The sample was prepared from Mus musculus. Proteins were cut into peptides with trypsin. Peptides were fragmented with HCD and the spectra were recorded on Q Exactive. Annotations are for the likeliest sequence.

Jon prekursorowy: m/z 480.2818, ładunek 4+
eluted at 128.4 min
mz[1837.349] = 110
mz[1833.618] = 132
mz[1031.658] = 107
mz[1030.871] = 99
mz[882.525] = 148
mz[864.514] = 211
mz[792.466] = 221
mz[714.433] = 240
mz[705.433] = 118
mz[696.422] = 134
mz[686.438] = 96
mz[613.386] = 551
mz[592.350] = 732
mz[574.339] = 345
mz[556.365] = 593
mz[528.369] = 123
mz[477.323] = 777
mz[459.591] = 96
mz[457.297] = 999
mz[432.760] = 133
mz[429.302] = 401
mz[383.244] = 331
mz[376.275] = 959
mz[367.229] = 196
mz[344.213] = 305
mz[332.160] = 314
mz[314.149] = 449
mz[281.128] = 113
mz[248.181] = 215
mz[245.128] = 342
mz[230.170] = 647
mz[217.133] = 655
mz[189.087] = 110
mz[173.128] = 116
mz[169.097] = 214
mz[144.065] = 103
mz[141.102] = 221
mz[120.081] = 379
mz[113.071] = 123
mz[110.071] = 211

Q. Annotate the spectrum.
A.
457.297 b3
376.275 y1
477.323 y2
592.350 y3
217.133 int(PF-CO)
230.170 cleaved tag
556.365 b4
613.386 b5
314.149 int(PFS-H2O)
429.302 a3
120.081 F immonium
574.339 y3-H2O
245.128 int(PF)
332.160 int(PFS)
344.213 b2
714.433 b6
141.102 int(PA-CO)
792.466 y5
169.097 int(PA)
864.514 b8-H2O
882.525 b8
696.422 b6-H2O
528.369 a4
705.433 y4
686.438 a6

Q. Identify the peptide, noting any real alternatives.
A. [+229.1629]-GGLVGTPAPFSIDTK[+229.1629] [near certain]

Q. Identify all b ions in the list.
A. b2, b3, b4, b5, b6 and b8.

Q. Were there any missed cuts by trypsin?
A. None were missed.